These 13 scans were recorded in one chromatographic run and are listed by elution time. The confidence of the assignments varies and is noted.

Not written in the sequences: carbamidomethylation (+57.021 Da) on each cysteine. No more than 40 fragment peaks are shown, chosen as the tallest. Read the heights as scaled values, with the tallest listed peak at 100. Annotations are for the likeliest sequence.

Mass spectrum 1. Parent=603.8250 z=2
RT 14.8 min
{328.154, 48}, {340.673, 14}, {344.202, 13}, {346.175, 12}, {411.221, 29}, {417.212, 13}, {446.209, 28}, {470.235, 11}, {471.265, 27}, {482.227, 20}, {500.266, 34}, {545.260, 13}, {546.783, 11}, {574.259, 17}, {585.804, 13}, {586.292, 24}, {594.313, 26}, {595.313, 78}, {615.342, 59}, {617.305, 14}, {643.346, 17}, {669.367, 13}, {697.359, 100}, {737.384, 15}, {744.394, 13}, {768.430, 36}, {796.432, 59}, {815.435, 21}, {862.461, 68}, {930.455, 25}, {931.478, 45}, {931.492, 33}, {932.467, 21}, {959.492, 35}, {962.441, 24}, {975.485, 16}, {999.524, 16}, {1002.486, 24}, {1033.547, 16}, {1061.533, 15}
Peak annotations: 411.221 -> y3+ | 471.265 -> b4+ | 697.359 -> b6+ | 796.432 -> b7+ | 959.492 -> b8+ | 340.673 -> b6-NH3++ | 344.202 -> a3+ | 669.367 -> a6+ | 768.430 -> a7+ | 931.492 -> a8+ | 595.313 -> parent-NH3++
Putative peptide: RNTVPEVYTK
Reliability: probable, 90%
Molecular formula: C53H87N15O17
Calculated mass: 1205.6404 Da
Observed mass: 1205.635 Da

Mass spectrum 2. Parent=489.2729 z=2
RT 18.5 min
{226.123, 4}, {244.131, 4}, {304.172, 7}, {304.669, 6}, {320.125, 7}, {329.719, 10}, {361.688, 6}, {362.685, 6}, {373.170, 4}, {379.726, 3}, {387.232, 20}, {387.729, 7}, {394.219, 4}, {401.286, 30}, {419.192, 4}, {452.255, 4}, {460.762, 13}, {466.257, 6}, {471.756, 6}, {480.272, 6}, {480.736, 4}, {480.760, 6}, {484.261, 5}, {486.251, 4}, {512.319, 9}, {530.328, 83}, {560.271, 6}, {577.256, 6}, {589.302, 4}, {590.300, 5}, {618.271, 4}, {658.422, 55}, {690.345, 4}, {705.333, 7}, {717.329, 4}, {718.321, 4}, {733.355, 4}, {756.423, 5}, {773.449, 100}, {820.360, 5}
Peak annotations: 401.286 -> y3+ | 530.328 -> y4+ | 658.422 -> y5+ | 329.719 -> y5++ | 773.449 -> y6+ | 387.232 -> y6++ | 460.762 -> y7++ | 320.125 -> b3+ | 577.256 -> b5+ | 690.345 -> b6+ | 512.319 -> y4-H2O+ | 756.423 -> y6-NH3+ | 480.272 -> parent-H2O++ | 480.760 -> parent-NH3++ | 373.170 -> internal DKE | 486.251 -> internal DKEI
Putative peptide: GFDKEIIR
Reliability: secure, 99%
Molecular formula: C44H72N12O13
Calculated mass: 976.5342 Da
Observed mass: 976.531 Da

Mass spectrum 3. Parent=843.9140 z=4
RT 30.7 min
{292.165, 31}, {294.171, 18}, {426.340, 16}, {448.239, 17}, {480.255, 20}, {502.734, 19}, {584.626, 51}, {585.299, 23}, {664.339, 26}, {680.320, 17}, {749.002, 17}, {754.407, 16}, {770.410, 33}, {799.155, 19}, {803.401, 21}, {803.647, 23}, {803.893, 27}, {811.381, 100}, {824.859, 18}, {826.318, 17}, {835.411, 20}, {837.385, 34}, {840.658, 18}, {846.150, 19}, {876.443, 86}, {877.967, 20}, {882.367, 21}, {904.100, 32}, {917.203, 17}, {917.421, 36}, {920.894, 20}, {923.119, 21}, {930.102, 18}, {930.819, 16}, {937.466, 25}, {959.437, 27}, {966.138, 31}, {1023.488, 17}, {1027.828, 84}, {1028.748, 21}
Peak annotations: 770.410 -> y14++ | 876.443 -> y16++ | 584.626 -> y16+++ | 1027.828 -> y29+++ | 292.165 -> b2+ | 664.339 -> b5+ | 811.381 -> b15++ | 917.421 -> b17++
Putative peptide: YKWSVSGDREDAAGVPDAPSHFQHTAGLVFK
Reliability: uncertain, 60%
Observed mass: 3371.627 Da

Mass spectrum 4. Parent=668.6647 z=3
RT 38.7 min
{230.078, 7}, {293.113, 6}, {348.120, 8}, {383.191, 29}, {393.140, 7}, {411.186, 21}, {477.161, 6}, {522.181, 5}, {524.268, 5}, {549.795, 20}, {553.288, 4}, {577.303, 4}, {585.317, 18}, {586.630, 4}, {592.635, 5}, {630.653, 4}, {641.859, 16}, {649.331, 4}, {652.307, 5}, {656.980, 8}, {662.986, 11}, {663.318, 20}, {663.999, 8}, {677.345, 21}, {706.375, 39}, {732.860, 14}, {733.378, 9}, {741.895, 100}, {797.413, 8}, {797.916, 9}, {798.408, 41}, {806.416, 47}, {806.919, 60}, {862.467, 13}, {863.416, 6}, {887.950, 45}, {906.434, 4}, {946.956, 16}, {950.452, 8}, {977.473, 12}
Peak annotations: 862.467 -> y7+ | 549.795 -> y9++ | 585.317 -> y10++ | 641.859 -> y11++ | 706.375 -> y12++ | 741.895 -> y13++ | 806.416 -> y14++ | 887.950 -> y15++ | 230.078 -> b2+ | 393.140 -> b3+ | 522.181 -> b4+ | 733.378 -> y13-NH3++ | 797.413 -> y14-H2O++ | 797.916 -> y14-NH3++ | 906.434 -> b16-H2O++ | 662.986 -> parent-NH3+++ | 293.113 -> internal YE | 663.318 -> parent-NH3+++ M+1 | 806.919 -> y14++ M+1
Putative peptide: DNYEAELAHVETELSKR
Reliability: probable, 90%
Molecular formula: C85H134N24O32
Calculated mass: 2002.9596 Da
Observed mass: 2002.972 Da

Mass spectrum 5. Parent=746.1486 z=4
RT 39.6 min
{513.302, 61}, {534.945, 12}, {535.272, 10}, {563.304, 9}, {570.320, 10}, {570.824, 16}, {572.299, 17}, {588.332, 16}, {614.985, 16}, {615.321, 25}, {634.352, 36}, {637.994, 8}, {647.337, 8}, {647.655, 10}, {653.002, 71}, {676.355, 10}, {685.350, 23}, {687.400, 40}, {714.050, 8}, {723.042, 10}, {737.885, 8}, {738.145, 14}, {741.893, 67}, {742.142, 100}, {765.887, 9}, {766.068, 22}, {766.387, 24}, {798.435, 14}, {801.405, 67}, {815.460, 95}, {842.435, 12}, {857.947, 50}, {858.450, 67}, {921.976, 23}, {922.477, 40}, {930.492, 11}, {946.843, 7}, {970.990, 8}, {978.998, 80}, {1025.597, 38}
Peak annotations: 588.332 -> y5+ | 687.400 -> y6+ | 815.460 -> y7+ | 1025.597 -> y9+ | 513.302 -> y9++ | 570.320 -> y10++ | 634.352 -> y11++ | 765.887 -> b13++ | 801.405 -> b14++ | 857.947 -> b15++ | 572.299 -> b15+++ | 921.976 -> b16++ | 614.985 -> b16+++ | 978.998 -> b17++ | 653.002 -> b17+++ | 685.350 -> b18+++ | 723.042 -> b19+++ | 798.435 -> y7-NH3+ | 741.893 -> parent-NH3++++ | 615.321 -> b16+++ M+1 | 742.142 -> parent-NH3++++ M+1 | 858.450 -> b15++ M+1 | 922.477 -> b16++ M+1
Putative peptide: LKNQIDHLGFYSNAIQNPLQVELAQK
Reliability: uncertain, 45%
Other possibilities: LKNQLDHLGFYSNAIQNPLQVELAQK [uncertain, 45%]
The I/L forms fit the peaks equally well.
Observed mass: 2980.565 Da

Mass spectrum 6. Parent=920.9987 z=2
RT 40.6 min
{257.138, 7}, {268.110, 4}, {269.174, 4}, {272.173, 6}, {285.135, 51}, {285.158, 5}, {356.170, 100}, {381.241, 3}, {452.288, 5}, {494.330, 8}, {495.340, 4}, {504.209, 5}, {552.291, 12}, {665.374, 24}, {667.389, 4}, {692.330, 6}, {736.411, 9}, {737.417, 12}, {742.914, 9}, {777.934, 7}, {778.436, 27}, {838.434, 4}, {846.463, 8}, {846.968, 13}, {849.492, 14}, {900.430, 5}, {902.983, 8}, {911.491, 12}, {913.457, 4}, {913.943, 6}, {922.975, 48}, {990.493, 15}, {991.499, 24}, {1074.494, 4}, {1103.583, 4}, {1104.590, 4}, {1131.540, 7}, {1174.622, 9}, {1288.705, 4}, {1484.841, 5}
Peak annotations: none made
Putative peptide: LQVSIFMSPINVHVTR
Reliability: uncertain, 60%
Observed mass: 1839.983 Da
Probable second peptide in the scan: FHAPVIAIAGGLGSFEPR/2 at m/z 920.00, with 272.173 -> y2+ | 285.135 -> b2+ | 356.170 -> b3+ | 552.291 -> b5+ | 665.374 -> b6+ | 736.411 -> b7+ | 849.492 -> b8+ | 1103.583 -> y11+ | 1174.622 -> y12+

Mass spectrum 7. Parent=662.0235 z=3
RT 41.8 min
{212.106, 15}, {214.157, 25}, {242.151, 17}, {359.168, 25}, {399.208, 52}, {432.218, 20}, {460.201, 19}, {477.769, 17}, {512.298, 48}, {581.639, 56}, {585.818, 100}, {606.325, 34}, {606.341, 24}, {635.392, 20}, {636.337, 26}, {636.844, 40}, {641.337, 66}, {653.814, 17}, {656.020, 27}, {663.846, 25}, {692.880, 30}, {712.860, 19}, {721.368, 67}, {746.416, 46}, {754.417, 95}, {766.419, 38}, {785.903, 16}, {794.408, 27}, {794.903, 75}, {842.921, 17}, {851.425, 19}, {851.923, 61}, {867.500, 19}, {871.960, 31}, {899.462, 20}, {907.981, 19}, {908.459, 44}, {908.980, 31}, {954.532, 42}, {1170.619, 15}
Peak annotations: 635.392 -> y5+ | 1170.619 -> y10+ | 585.818 -> y10++ | 636.337 -> y11++ | 692.880 -> y12++ | 766.419 -> y13++ | 871.960 -> y15++ | 242.151 -> b2+ | 214.157 -> a2+ | 656.020 -> parent-H2O+++ | 359.168 -> internal PNF | 636.844 -> y11++ M+1
Putative peptide: QLPNFITPDVSHLTVFR
Reliability: probable, 90%
Molecular formula: C92H142N24O25
Calculated mass: 1983.0578 Da
Observed mass: 1983.049 Da
Probable second peptide in the scan: AVLNFNDSGLSILEISHR/3 at m/z 662.35, with 399.208 -> y3+ | 641.337 -> y5+ | 754.417 -> y6+ | 867.500 -> y7+ | 954.532 -> y8+

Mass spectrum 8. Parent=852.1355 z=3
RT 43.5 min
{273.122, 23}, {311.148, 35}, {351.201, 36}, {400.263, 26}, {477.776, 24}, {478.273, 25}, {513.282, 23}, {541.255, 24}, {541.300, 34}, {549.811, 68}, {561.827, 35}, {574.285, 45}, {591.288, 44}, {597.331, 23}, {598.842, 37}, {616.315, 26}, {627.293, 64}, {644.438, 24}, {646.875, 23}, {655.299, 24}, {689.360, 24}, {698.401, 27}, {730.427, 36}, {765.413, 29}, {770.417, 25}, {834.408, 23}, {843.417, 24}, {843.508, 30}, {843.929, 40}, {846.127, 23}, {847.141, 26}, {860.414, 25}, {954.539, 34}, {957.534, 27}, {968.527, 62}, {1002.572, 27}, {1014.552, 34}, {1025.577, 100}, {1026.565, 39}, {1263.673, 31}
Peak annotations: 400.263 -> y3+ | 957.534 -> y8+ | 1014.552 -> y9+ | 597.331 -> b11++ | 646.875 -> b12++ | 846.127 -> parent-H2O+++
Putative peptide: RLDYPALVAPPVTFGDITEVPKR
Reliability: uncertain, 60%
Observed mass: 2553.385 Da

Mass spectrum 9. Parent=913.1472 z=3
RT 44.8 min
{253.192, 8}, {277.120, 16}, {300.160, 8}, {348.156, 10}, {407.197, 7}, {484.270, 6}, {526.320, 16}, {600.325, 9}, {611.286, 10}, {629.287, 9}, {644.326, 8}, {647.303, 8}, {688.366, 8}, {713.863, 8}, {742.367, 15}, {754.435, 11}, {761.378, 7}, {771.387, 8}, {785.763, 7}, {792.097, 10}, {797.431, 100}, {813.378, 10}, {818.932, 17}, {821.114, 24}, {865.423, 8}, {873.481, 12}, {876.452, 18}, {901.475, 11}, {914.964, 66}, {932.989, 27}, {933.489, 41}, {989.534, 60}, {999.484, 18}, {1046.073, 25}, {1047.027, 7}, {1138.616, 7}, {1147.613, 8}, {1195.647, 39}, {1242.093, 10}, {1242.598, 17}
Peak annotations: 813.378 -> y7+ | 407.197 -> y7++ | 999.484 -> y9+ | 713.863 -> y13++ | 818.932 -> y15++ | 876.452 -> y16++ | 932.989 -> y17++ | 989.534 -> y18++ | 1046.073 -> y19++ | 1195.647 -> y22++ | 797.431 -> y22+++ | 821.114 -> y23+++ | 277.120 -> b2+ | 348.156 -> b3+ | 647.303 -> b6+ | 873.481 -> b8+ | 1138.616 -> y21-NH3++ | 629.287 -> b6-H2O+ | 742.367 -> b7-H2O+ | 526.320 -> internal PTTII | 933.489 -> y17++ M+1
Putative peptide: EFAPTTIIIDPISNLISVGSEHEVR
Reliability: probable, 90%
Molecular formula: C122H197N31O40
Calculated mass: 2736.4334 Da
Observed mass: 2736.420 Da

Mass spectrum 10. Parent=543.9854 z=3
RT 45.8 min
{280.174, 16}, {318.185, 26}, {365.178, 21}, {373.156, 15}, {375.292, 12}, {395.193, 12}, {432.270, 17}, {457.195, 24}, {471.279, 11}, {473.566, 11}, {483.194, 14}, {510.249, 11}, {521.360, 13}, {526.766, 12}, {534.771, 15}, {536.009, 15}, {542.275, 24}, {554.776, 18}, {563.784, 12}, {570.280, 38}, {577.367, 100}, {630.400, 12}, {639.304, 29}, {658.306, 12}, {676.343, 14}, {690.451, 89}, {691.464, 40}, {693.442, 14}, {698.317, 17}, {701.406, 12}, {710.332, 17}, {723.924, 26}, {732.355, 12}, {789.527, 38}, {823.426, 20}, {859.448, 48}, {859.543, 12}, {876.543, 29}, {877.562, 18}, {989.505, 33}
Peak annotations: 577.367 -> y5+ | 690.451 -> y6+ | 789.527 -> y7+ | 876.543 -> y8+ | 859.543 -> y8-NH3+ | 823.426 -> b8-H2O+ | 457.195 -> internal PETE | 570.280 -> internal PETEI
Putative peptide: IAPETEISVLGFILK
Reliability: probable, 90%
Molecular formula: C77H128N16O22
Calculated mass: 1628.9389 Da
Observed mass: 1628.934 Da

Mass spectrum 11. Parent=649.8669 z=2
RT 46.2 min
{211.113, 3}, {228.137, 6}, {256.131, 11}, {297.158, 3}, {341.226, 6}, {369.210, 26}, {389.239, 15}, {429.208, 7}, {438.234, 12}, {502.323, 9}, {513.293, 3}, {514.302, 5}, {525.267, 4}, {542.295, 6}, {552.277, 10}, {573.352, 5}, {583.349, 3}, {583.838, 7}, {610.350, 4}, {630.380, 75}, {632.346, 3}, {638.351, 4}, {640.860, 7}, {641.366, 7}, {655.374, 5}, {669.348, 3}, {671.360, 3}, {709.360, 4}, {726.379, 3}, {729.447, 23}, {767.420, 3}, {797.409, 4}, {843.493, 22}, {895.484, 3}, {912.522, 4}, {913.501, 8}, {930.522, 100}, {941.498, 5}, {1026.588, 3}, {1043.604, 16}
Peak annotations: 389.239 -> y3+ | 502.323 -> y4+ | 630.380 -> y5+ | 228.137 -> b2+ | 669.348 -> b6+ | 797.409 -> b7+ | 640.860 -> parent-H2O++ | 641.366 -> parent-NH3++
Putative peptide: INVDINQLIEK
Reliability: probable, 90%
Molecular formula: C57H99N15O19
Calculated mass: 1297.7242 Da
Observed mass: 1297.719 Da

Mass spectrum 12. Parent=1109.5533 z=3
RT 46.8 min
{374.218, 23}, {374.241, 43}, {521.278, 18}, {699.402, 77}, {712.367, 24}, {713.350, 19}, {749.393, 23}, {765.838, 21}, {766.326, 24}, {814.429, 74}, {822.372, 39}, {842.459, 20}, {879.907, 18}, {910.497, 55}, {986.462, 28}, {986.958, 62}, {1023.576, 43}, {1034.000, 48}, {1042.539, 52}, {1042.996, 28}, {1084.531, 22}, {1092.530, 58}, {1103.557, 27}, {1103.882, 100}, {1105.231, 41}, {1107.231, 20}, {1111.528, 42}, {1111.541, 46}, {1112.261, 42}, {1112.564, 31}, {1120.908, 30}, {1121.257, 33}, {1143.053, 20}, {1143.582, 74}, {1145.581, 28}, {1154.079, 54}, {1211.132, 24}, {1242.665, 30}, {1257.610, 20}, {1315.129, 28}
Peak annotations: 374.241 -> y3+ | 699.402 -> y6+ | 814.429 -> y7+ | 1042.539 -> y9+ | 1143.582 -> y10+ | 1242.665 -> y11+ | 842.459 -> y15++ | 713.350 -> b6+ | 765.838 -> b13++ | 822.372 -> b14++ | 986.462 -> b17++ | 1042.996 -> b18++ | 1092.530 -> b19++ | 1143.053 -> b20++ | 910.497 -> y8-NH3+ | 1034.000 -> b18-H2O++ | 1103.557 -> parent-H2O+++ | 1103.882 -> parent-NH3+++ | 986.958 -> b17++ M+1
Putative peptide: RELNEAMSTYGYDIINTLVTDIDPDIQVK
Reliability: probable, 90%
Molecular formula: C145H232N36O51S
Calculated mass: 3325.6388 Da
From protein: Band 7 protein (NU08_0602, A0A444W2B4)
Position in protein: 142-170
Observed mass: 3325.638 Da

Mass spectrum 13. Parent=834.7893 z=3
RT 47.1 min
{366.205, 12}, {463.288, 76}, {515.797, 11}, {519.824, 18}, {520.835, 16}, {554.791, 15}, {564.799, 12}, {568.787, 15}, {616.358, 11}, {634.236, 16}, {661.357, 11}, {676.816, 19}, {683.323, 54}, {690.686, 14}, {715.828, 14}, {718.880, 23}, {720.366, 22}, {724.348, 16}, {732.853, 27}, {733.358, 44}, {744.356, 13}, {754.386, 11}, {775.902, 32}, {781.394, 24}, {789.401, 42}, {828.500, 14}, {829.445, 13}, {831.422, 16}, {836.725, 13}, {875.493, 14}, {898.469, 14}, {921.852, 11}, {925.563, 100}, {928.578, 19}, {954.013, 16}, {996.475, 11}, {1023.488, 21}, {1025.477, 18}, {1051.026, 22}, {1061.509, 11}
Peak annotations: 616.358 -> y5+ | 925.563 -> y8+ | 463.288 -> y8++ | 519.824 -> y9++ | 754.386 -> b6+ | 1023.488 -> b9+ | 568.787 -> b10++ | 683.323 -> b12++ | 732.853 -> b13++ | 789.401 -> b14++ | 724.348 -> b13-NH3++ | 733.358 -> b13++ M+1
Putative peptide: LEHFNLGPDLNDVIPVLQDILK
Reliability: probable, 90%
Molecular formula: C115H184N28O34
Calculated mass: 2501.3530 Da
Observed mass: 2501.346 Da

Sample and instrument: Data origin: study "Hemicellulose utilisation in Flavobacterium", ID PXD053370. Sample: Flavobacterium sp. F52. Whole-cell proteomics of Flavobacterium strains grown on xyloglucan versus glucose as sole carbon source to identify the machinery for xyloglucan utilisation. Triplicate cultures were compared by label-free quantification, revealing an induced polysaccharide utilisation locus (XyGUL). Sample conditions: strain: DSM2064 (UW101); material: whole cells; medium: minimal A medium with xyloglucan. The enzyme used for digestion was trypsin. Spectrometer: Orbitrap Fusion.